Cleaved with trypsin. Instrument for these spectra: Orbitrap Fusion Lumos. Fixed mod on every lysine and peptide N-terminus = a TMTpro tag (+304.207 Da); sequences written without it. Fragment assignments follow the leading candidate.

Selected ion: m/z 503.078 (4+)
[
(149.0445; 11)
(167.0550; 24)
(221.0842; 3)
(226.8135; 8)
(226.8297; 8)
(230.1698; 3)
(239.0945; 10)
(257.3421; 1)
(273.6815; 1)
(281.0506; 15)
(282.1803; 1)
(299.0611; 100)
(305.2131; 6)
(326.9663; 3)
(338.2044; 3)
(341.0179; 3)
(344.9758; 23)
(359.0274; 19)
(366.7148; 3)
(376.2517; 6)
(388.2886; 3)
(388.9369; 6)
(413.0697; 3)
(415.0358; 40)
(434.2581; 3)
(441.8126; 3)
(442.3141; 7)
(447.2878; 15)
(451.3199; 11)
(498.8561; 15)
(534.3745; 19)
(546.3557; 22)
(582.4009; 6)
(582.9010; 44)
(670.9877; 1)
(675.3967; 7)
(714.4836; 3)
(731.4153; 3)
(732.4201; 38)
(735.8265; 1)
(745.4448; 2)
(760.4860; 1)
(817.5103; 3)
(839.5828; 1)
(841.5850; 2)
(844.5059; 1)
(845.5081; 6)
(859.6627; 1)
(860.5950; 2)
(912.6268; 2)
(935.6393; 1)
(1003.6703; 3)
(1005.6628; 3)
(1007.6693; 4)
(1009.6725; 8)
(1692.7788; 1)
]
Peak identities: 282.1803 [internal IPA] | 305.2131 [intact tag] | 376.2517 [b1] | 388.9369 [y5(3+)] | 442.3141 [y2(2+)] | 447.2878 [b2] | 451.3199 [y1] | 498.8561 [y3(2+)] | 534.3745 [y4(2+)] | 546.3557 [b3] | 582.9010 [y5(2+)] | 675.3967 [b4] | 714.4836 [internal PALK] | 732.4201 [b5] | 817.5103 [a6] | 845.5081 [b6]
Best hit: AAVEGIPALKK
Reliability: almost certain, 99%
PTMs: only the fixed ones | Monoisotopic mass: 2008.2866 Da | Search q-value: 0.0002 | Residues the ladder does not order: none